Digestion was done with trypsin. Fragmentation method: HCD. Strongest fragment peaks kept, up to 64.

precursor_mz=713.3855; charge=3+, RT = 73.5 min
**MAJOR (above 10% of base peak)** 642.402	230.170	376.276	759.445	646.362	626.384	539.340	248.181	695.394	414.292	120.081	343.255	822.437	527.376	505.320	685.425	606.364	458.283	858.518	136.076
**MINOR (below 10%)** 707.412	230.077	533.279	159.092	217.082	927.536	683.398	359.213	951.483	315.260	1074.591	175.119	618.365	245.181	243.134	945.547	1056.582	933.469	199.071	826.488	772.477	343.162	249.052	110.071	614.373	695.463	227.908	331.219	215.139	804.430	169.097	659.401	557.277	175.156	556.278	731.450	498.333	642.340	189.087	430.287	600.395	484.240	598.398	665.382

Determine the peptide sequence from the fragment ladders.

Charge 3+ and m/z 713.3855 put the neutral mass of the precursor at 2137.135 Da.

The y ladder begins at 19.018 (water plus a proton) and is read from the C-terminus:
y1 376.276: +357.258 = K(+229.16)
y2 505.320: +129.044 = E
y3 606.364: +101.044 = T
y4 707.412: +101.048 = T
y5 822.437: +115.025 = D
y6 951.483: +129.046 = E
How far from the last y ion to MH+? 1186.66 = a stretch of undetermined residues

Here is the b series, read from the N-terminus and starting from a proton (1.007):
b1 359.213: +358.206 = E with the terminal +229.16
b3 533.279: +174.066 = a gap consistent with S + S
b4 646.362: +113.083 = L/I
b5 759.445: +113.083 = L/I
b6 858.518: +99.073 = V
b7 945.547: +87.029 = S
b8 1074.591: +129.044 = E

Between the cleavages of b 1074.591 and y 951.483, by the precursor mass: 113.08 = L/I

Partial sequence: (tmt)-E[174.066 Da]LLVSELEDTTEK(tmt). Each L may be isoleucine.

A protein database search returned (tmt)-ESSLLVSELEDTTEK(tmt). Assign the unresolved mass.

SS accounts for the 174.066 gap (calc. 174.064).
Peptide mass: 2137.141 Da (calculated).

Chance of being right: 0.99
Interpreted peaks: 230.170 cleaved tag | 331.219 a1 | 359.213 b1 | 376.276 y1 | 505.320 y2 | 533.279 b3 | 606.364 y3 | 618.365 a4 | 646.362 b4 | 707.412 y4 | 731.450 a5 | 759.445 b5 | 804.430 y5-H2O | 822.437 y5 | 858.518 b6 | 927.536 b7-H2O | 933.469 y6-H2O | 945.547 b7 | 951.483 y6 | 1056.582 b8-H2O | 1074.591 b8